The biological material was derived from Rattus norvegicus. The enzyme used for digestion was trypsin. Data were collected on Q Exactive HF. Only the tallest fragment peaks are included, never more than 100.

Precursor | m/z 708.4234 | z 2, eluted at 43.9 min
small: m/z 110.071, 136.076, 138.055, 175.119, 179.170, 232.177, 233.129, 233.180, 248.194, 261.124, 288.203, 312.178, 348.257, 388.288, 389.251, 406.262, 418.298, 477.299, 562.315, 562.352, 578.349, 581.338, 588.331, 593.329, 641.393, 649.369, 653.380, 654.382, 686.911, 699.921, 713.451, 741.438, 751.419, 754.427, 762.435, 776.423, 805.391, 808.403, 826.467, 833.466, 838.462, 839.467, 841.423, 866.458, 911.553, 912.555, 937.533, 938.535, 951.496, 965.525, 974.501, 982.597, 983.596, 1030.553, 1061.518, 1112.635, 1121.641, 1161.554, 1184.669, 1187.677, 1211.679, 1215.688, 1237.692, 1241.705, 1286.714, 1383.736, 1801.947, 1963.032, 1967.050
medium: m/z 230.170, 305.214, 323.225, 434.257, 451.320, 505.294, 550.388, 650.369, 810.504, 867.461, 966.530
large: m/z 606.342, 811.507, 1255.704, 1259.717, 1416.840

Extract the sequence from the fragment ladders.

Taking the precursor at m/z 708.4234 with its charge of 2+, we get a neutral mass of 1414.832 Da.

y ladder, starting at 19.018 for water plus a proton, read from the C-terminus:
y1 451.320: +432.302 = K(+304.21)
y2 550.388: +99.068 = V
y3 713.451: +163.063 = Y
y4 810.504: +97.053 = P
y5 911.553: +101.049 = T
y6 982.597: +71.044 = A
Intact peptide (MH+) less the final y ion: 433.24 = E with the terminal +304.21

b-ion ladder, read starting at the N-terminus, from a single proton (1.007):
b1 434.257: +433.250 = E with the terminal +304.21
b2 505.294: +71.037 = A
b3 606.342: +101.048 = T
b5 866.458: +260.116 = possibly L/I + M(+15.99), or P + Y (order not shown)
b6 965.525: +99.067 = V
From the last b ion to the whole peptide (MH+ - H2O): 432.30 = K(+304.21)

Answer: the peptide is (tmtpro)-EATPYVK(tmtpro), with calculated mass 1414.832 Da.

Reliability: very strong, 99%
Fragment annotation:
- 451.320: y1+
- 550.388: y2+
- 713.451: y3+
- 810.504: y4+
- 911.553: y5+
- 982.597: y6+
- 434.257: b1+
- 505.294: b2+
- 606.342: b3+
- 866.458: b5+
- 965.525: b6+
- 588.331: b3-H2O+
- 406.262: a1+
- 477.299: a2+
- 578.349: a3+
- 838.462: a5+
- 937.533: a6+
- 136.076: imm(Y)
- 305.214: cleaved tag